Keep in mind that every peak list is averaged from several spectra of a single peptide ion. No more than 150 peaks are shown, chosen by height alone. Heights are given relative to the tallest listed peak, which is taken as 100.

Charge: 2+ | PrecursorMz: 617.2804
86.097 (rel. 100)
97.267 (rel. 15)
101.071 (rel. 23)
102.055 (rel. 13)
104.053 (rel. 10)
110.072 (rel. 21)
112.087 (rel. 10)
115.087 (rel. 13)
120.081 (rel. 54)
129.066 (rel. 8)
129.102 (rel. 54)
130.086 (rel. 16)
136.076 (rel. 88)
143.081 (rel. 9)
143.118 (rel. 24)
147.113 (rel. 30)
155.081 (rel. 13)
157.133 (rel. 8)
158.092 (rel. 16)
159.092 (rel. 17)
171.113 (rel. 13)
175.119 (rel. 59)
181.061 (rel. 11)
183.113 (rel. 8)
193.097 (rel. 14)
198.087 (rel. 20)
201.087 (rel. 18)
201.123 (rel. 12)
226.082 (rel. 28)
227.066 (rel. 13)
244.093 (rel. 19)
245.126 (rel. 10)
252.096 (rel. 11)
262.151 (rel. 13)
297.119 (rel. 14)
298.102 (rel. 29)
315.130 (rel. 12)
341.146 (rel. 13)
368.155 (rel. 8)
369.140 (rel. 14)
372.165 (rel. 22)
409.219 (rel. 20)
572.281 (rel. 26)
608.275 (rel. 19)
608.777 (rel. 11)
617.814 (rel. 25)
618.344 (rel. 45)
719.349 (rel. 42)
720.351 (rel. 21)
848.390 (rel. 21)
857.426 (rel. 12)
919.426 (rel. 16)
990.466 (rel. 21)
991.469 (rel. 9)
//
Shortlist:
#1 QDAAEFYFSR: confident
Modified residues: none
Molecular formula: C56H76N14O18
Explained intensity: 56%
Taxon: Escherichia coli
Order taken from the database: Q1-D2
Peak labels: a1 = 101.071, immonium E = 102.055, immonium R-17 = 112.087, internal AA-28 = 115.087, immonium F = 120.081, immonium Y = 136.076, internal AA = 143.081, y1-17 = 158.092, y1 = 175.119, internal AE = 201.087, b2-18 = 226.082, b2-17 = 227.066, b2 = 244.093, y2-17 = 245.126, y2 = 262.151, b3-18 = 297.119, b3-17 = 298.102, b3 = 315.130, b4-18 = 368.155, b4-17 = 369.140, y3 = 409.219, y4 = 572.281, parent-18^2 = 608.275, parent-18^2 isotope = 608.777, y5 = 719.349, y5 isotope = 720.351, y6 = 848.390, y7 = 919.426, y8 = 990.466, y8 isotope = 991.469

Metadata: The analysed material came from Escherichia coli. Precursor fragmentation: HCD.